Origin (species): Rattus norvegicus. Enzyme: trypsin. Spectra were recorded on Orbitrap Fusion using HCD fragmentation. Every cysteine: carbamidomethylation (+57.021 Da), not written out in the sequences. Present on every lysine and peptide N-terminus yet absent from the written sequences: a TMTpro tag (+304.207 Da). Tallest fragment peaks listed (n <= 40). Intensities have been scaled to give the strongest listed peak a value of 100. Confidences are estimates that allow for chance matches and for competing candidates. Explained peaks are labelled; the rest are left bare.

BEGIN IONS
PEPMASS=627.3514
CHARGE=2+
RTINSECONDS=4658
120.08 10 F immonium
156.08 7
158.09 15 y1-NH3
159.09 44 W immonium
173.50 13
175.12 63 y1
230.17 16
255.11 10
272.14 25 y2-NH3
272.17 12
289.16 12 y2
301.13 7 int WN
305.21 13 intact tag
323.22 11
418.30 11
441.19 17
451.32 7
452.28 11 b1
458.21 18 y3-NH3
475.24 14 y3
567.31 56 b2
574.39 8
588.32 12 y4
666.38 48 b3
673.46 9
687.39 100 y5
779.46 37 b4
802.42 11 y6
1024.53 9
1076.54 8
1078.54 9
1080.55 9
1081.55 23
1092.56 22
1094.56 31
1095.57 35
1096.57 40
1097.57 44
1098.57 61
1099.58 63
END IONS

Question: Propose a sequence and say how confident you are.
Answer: FDVIWNR (prob. 99%)

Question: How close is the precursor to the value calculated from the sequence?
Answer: Taking 627.3517 as the calculated m/z, the error equals -0.5 ppm.

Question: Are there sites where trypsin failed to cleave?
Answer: None present.

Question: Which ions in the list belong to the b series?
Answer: b1, b2, b3 and b4.

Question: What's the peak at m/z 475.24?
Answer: Assignment for m/z 475.24: y3, i.e. the last 3 residues (WNR), charge 1+.